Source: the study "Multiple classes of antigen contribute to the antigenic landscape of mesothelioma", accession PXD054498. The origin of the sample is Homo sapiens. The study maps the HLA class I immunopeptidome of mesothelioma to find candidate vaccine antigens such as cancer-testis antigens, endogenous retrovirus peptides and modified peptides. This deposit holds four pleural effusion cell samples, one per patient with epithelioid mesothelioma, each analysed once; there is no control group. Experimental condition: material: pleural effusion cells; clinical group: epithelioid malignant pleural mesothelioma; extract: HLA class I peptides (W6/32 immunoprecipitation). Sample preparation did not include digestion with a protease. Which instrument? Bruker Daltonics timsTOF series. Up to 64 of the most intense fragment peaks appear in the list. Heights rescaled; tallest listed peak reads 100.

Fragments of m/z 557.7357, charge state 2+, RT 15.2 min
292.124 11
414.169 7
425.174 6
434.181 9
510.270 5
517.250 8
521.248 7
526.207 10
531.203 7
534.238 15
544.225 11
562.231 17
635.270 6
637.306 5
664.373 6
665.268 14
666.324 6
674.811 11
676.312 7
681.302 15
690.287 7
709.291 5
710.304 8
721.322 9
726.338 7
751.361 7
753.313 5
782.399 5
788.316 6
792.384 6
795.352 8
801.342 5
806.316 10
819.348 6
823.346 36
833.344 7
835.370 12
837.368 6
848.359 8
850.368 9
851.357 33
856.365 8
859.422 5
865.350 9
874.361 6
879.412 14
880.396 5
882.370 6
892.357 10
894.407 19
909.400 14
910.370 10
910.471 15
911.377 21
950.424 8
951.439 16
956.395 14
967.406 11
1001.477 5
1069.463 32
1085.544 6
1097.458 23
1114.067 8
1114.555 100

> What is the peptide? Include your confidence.
GTHEHFNSW [confident, 99%]

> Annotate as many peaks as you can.
292.124 y2
425.174 b4
534.238 a5
544.225 b5-H2O
562.231 b5
681.302 a6
690.287 y5
709.291 b6
795.352 a7
801.342 y6-H2O
806.316 b7-NH3
819.348 y6
823.346 b7
882.370 a8
892.357 b8-H2O
910.370 b8
956.395 y7

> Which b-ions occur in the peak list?
b4, b5, b6, b7 and b8.

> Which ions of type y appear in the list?
y2, y5, y6 and y7.

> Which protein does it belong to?
Unconventional myosin-If (MYO1F, O00160), residues 488 to 496.

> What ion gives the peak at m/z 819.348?
m/z: 819.348 | Ion: y6 | Description: the last 6 residues (EHFNSW), charge 1+